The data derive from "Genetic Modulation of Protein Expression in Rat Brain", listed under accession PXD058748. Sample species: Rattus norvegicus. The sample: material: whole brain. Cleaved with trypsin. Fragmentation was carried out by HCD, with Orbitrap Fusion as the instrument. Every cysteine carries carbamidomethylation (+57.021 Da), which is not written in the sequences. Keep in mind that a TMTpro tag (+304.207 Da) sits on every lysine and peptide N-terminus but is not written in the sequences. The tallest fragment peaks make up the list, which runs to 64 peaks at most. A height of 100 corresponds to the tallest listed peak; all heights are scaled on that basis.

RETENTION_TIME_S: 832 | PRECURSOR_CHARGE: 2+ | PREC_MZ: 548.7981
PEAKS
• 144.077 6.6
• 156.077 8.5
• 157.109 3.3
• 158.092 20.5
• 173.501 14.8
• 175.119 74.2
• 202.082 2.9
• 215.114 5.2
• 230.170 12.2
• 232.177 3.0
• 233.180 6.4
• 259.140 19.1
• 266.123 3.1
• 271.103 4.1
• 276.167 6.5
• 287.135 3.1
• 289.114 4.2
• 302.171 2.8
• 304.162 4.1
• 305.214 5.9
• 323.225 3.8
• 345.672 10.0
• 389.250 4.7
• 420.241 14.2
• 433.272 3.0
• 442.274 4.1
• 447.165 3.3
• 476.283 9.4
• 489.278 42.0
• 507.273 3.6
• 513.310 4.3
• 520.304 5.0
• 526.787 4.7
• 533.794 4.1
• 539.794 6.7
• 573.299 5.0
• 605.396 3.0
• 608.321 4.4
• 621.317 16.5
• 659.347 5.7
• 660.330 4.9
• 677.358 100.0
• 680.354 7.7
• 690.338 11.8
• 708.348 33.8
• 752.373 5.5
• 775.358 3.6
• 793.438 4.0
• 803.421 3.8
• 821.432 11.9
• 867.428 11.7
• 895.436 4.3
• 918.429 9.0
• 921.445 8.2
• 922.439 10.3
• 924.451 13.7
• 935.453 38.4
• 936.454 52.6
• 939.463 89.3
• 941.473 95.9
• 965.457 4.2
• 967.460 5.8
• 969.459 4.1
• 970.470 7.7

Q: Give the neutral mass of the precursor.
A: The calculation (m/z − 1.00728) × 2 returns 1095.582 Da.

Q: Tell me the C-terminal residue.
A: Arginine, i.e. R.

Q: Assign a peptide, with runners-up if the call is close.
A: DSNSLTR
Confidence: near certain

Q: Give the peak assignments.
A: {"175.12": "y1", "276.17": "y2", "389.25": "y3", "476.28": "y4", "677.36": "y6", "420.24": "b1", "507.27": "b2", "621.32": "b3", "708.35": "b4", "821.43": "b5", "157.11": "y1-H2O", "158.09": "y1-NH3", "259.14": "y2-NH3", "573.30": "y5-NH3", "659.35": "y6-H2O", "660.33": "y6-NH3", "690.34": "b4-H2O", "803.42": "b5-H2O", "680.35": "a4", "793.44": "a5", "539.79": "precursor-H2O++", "271.10": "int(SNS-H2O)", "289.11": "int(SNS)", "302.17": "int(SLT)", "305.21": "cleaved tag"}

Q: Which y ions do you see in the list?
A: y1, y2, y3, y4 and y6.